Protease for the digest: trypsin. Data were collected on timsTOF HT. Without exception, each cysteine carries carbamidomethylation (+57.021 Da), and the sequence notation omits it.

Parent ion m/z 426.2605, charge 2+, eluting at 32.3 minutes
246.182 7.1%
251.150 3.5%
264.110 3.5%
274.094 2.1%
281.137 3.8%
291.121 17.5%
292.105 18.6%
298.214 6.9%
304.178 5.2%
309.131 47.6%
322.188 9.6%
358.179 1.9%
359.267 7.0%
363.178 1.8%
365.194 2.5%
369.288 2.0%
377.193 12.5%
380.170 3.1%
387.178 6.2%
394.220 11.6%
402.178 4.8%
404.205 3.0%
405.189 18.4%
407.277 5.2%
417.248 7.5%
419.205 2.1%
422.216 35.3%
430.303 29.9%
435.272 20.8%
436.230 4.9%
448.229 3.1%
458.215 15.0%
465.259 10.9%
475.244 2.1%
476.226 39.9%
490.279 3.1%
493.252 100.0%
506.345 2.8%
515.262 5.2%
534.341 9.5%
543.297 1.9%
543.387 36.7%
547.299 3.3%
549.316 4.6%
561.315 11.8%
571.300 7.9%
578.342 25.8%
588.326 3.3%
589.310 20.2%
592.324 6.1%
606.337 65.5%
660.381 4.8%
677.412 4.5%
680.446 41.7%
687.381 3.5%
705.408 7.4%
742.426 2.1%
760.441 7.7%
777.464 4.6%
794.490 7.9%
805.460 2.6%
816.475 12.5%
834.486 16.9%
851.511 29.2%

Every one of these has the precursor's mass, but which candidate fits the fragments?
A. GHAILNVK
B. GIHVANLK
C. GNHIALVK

Answer: C

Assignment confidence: 99%
What each peak is:
246.18 y2
251.15 int. HI
281.14 a3
291.12 b3-H2O
292.11 b3-NH3
298.21 int. IAL
309.13 b3
322.19 int. HIA
359.27 y3
365.19 int. NHI
394.22 a4
404.21 b4-H2O
405.19 b4-NH3
422.22 b4
430.30 y4
435.27 int. HIAL
436.23 int. NHIA
465.26 a5
475.24 b5-H2O
476.23 b5-NH3
493.25 b5
543.39 y5
578.34 a6
588.33 b6-H2O
589.31 b6-NH3
606.34 b6
677.41 a7
680.45 y6
705.41 b7
777.46 y7-NH3
794.49 y7
851.51 precursor